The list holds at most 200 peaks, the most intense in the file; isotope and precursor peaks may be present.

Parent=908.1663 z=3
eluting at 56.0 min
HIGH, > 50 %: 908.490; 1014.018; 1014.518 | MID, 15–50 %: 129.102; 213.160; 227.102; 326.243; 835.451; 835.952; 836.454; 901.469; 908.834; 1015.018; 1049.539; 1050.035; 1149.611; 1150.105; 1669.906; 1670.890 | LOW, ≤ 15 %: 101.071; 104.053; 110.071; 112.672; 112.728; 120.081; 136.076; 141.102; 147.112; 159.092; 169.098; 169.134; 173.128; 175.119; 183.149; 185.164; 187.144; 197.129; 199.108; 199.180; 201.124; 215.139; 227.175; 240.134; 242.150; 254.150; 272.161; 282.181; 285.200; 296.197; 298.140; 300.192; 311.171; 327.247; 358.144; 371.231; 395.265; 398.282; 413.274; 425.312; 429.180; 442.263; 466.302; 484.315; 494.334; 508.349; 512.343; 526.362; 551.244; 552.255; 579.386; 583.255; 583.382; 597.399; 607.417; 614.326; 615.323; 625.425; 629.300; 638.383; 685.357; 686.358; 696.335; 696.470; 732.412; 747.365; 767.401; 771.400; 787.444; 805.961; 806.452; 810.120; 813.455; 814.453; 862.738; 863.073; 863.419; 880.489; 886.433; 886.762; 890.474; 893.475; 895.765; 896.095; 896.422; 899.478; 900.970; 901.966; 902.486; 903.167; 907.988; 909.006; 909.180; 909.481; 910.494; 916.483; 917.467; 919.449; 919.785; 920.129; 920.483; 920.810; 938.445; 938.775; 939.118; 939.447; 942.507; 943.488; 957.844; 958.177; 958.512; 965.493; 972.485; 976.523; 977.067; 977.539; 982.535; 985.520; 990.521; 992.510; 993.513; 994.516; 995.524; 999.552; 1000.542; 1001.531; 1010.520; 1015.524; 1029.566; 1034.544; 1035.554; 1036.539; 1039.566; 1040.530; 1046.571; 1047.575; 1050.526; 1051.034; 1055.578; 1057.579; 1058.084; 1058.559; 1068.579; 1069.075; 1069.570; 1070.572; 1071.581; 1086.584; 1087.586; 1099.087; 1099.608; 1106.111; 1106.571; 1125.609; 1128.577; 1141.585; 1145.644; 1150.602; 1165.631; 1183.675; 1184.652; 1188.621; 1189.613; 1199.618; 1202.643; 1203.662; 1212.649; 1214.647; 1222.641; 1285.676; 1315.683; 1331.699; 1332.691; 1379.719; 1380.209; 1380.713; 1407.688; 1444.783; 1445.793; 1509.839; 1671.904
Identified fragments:
  104.053 imm(M)
  120.081 imm(F)
  141.102 int. AP-CO
  169.098 int. AP
  173.128 int. SL-CO
  175.119 y1
  185.164 a2
  199.108 int. PE-CO
  199.180 int. LL-CO
  201.124 int. SL
  213.160 b2
  227.102 int. PE
  227.175 int. LL
  242.150 int. GAI
  254.150 int. SLA-H2O
  272.161 int. SLA
  282.181 int. LAP
  298.140 int. APE
  300.192 int. LVS
  326.243 b3
  327.247 b3 13C
  358.144 int. PEM
  371.231 int. IEK
  413.274 int. LLVS
  425.312 b4
  429.180 int. APEM
  494.334 b5-H2O
  512.343 b5
  583.255 int. PEMPGA
  607.417 b6-H2O
  614.326 y6
  625.425 b6
  685.357 y7
  686.358 y7 13C
  696.470 b7
  813.455 y8
  814.453 y8 13C
  835.451 y16(2+)
  835.952 y16(2+) 13C
  836.454 y16(2+) 13C2
  900.970 y17(2+)
  901.469 y17(2+) 13C
  901.966 y17(2+) 13C2
  902.486 parent-NH3(3+)
  942.507 y9
  965.493 y18(2+)
  1014.018 y19(2+)
  1014.518 y19(2+) 13C
  1015.018 y19(2+) 13C2
  1015.524 y19(2+) 13C3
  1040.530 y20-H2O(2+)
  1046.571 b20-NH3(2+)
  1049.539 y20(2+)
  1050.035 y20(2+) 13C
  1055.578 y10
  1184.652 y11-H2O
  1202.643 y11
  1331.699 y12
  1332.691 y12 13C
  1444.783 y13
  1445.793 y13 13C
  1669.906 y16
First choice: VLLVSLAPEMPGAIEFIEKATAN[Ammonia-loss]GIR, probability 0.65; something unlisted, probability 0.35
Measured neutral mass: 2721.477 Da

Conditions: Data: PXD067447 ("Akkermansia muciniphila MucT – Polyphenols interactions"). Organism: Akkermansia muciniphila ATCC BAA-835. Sample conditions: strain: MucT (ATCC BAA-835); material: cells; medium: basal medium; treatment: vehicle control; time: 21 h. Proteolysis was carried out with trypsin. The fragmentation method was HCD, and the measurements were made on Orbitrap Exploris 480.